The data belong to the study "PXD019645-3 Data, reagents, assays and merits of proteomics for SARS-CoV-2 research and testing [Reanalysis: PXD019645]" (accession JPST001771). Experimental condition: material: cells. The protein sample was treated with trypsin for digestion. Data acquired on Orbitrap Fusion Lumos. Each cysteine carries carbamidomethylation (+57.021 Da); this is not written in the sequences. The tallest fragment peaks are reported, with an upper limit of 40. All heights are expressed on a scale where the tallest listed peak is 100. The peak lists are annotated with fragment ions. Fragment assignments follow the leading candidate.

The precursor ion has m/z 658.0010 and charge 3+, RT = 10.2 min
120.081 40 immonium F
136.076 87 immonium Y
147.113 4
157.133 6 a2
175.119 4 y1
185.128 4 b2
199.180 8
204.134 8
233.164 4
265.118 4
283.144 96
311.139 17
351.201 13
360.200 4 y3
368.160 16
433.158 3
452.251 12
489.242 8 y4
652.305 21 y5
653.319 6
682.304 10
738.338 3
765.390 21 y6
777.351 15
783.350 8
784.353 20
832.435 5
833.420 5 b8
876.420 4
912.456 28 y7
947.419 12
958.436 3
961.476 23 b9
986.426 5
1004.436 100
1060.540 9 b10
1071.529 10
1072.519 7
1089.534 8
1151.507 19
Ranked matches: {"LAPAHVDEQVFLYENAR": "99%"}
Modifications: none | Molecular formula: C89H134N24O27 | Precursor mass error: -2.0 ppm | Bond coverage: 9 of 16 | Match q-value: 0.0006 | Order taken from the database: L1-A2, P3-E8, N15-A16